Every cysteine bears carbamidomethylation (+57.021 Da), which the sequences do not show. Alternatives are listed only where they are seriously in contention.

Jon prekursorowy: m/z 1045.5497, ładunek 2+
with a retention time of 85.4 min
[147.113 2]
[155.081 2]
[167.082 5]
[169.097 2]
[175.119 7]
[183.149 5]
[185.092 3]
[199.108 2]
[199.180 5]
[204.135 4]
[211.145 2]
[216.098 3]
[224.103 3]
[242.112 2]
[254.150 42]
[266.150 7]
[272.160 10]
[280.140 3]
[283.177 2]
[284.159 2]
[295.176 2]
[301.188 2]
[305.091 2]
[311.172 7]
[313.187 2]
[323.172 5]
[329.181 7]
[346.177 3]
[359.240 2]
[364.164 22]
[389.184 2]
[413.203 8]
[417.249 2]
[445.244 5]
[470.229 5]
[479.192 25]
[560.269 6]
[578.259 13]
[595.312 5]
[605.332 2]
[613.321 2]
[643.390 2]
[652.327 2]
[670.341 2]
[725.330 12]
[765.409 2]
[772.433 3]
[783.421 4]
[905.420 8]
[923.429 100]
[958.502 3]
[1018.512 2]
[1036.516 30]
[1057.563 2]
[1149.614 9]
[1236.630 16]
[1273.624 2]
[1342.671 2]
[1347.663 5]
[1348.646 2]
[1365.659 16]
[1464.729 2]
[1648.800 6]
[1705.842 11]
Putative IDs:
- GTLIGPSVESLLPTFVDCGK | 99%
Chemical formula: C93H152N22O30S; Error: +4.0 ppm; Bond coverage: 15 of 19
Identified fragments: {"147.113": "y1+", "155.081": "internal GP", "167.082": "internal PS-H2O", "183.149": "internal LP-CO", "185.092": "internal PS", "199.108": "internal PT", "204.135": "y2+", "211.145": "internal LP", "224.103": "internal GPS-H2O", "242.112": "internal GPS", "254.150": "b3-H2O+", "266.150": "internal PSV-H2O", "272.160": "b3+", "284.159": "internal PSV", "346.177": "internal PTF", "364.164": "y3+", "413.203": "internal PSVE", "445.244": "internal PTFV", "479.192": "y4+", "560.269": "internal PTFVD", "578.259": "y5+", "613.321": "internal PSVESL", "725.330": "y6+", "905.420": "y8-H2O+", "923.429": "y8+", "1018.512": "y9-H2O+", "1036.516": "y9+", "1149.614": "y10+", "1236.630": "y11+", "1347.663": "y12-H2O+", "1348.646": "y12-NH3+", "1365.659": "y12+", "1464.729": "y13+", "1648.800": "y15+", "1705.842": "y16+"}

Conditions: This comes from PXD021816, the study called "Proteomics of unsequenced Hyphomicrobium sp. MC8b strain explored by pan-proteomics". The sample was sourced from Hyphomicrobium sp. MC8b. Experimental condition: strain: MC8b; material: cells; medium: mineral minimal medium; time: exponential phase; genome: PRJEB40967. Digestion of the proteins employed trypsin. The peptides were measured on Q Exactive HF.